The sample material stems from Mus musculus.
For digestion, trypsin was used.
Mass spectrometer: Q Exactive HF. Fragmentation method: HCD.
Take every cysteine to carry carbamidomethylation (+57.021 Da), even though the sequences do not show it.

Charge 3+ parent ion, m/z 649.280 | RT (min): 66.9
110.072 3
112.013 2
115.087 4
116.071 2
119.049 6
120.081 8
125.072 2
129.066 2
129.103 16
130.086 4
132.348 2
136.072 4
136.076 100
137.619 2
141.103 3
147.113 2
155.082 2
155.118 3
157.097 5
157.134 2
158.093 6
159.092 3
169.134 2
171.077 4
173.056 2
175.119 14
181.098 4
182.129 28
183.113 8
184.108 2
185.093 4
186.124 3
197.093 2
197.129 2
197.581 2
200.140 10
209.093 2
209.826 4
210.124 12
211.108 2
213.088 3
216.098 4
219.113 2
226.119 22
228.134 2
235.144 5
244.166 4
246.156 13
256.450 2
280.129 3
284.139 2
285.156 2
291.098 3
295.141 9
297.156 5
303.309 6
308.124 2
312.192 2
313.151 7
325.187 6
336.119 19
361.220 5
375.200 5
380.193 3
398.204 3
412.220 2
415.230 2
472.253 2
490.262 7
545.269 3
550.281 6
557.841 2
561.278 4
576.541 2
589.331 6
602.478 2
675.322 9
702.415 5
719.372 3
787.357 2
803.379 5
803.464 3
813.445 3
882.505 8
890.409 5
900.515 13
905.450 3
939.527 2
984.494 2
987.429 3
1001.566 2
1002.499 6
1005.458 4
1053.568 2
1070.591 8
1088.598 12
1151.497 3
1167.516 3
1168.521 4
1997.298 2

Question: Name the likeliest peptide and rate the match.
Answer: DGYMPSQYNSQNWEAR
Match confidence: near certain, 99%
Next best: nothing close

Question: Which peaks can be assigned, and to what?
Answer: 136.076 Imm-Y, 336.119 b3, 175.119 y1, 246.156 y2, 675.322 y5, 295.141 internal PSQ-H2O, 313.151 internal PSQ, 158.093 y1-NH3, 375.200 y3, 890.409 y7, 803.379 y6, 1168.521 y9 isotope, 561.278 y4, 159.092 Imm-W, 1167.516 y9, 987.429 y8-NH3, 308.124 a3, 173.056 b2

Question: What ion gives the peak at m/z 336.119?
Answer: m/z 336.119 = b3; the first 3 residues (DGY), charge 1+.

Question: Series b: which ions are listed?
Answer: b2 and b3.

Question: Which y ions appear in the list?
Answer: y1, y2, y3, y4, y5, y6, y7 and y9.